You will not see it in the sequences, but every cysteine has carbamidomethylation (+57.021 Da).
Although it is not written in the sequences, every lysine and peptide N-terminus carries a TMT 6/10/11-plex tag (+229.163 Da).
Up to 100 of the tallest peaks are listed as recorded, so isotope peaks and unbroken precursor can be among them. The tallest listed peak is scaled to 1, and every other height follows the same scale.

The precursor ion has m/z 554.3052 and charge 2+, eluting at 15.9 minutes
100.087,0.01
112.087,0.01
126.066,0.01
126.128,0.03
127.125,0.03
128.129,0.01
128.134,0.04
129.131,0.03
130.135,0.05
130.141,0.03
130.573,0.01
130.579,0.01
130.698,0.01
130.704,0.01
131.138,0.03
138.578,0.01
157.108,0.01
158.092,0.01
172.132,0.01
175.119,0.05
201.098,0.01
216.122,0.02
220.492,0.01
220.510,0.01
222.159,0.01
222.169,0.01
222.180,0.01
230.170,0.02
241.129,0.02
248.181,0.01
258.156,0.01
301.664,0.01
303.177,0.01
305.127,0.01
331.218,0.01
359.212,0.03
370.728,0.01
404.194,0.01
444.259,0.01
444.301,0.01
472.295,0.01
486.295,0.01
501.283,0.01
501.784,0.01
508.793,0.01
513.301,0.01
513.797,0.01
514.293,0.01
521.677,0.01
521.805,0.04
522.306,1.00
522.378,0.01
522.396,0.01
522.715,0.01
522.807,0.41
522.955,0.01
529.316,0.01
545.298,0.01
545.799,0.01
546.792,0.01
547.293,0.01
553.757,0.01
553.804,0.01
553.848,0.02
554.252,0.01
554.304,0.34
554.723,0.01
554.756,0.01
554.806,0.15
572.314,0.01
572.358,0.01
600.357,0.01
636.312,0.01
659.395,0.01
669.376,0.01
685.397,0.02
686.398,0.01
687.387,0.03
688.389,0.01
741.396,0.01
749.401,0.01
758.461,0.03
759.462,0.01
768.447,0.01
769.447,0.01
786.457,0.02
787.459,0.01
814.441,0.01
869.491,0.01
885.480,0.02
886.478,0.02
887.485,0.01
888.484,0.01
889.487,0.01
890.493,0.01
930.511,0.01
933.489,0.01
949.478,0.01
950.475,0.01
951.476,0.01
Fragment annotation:
175.119: y1
636.312: y6
749.401: y7
359.212: b1
472.295: b2
529.316: b3
600.357: b4
687.387: b5
786.457: b6
933.489: b7
157.108: y1-H2O
158.092: y1-NH3
258.156: y2-CH4SO
305.127: y2-NH3
404.194: y3-NH3
444.259: y4-CH4SO
572.314: y6-CH4SO
685.397: y7-CH4SO
669.376: b5-H2O
768.447: b6-H2O
869.491: b7-CH4SO
331.218: a1
444.301: a2
572.358: a4
659.395: a5
758.461: a6
522.306: precursor-CH4SO²⁺
545.298: precursor-H2O²⁺
554.304: precursor²⁺
112.087: imm R-NH3
230.170: tag ion
126.128: reporter ion
127.125: reporter ion
128.129: reporter ion
128.134: reporter ion
129.131: reporter ion
130.135: reporter ion
130.141: reporter ion
131.138: reporter ion
545.799: precursor-H2O²⁺+i
554.806: precursor²⁺+i
686.398: y7-CH4SO+i
688.389: b5+i
759.462: a6+i
769.447: b6-H2O+i
787.459: b6+i
Interpretation: EIGASVM(ox)R
Match probability: 90%
Molecular formula: C43[13C]4H83N12[15N]O15S | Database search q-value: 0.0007 | Observed mass: 1106.596 Da | Residues the ladder does not order: none

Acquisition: Species sampled: Oceanidesulfovibrio marinus. Conditions of this sample: run type: fraction series; strain: CS1; material: cells. The protease used was trypsin. Note that the data were acquired on Q Exactive Plus with HCD fragmentation.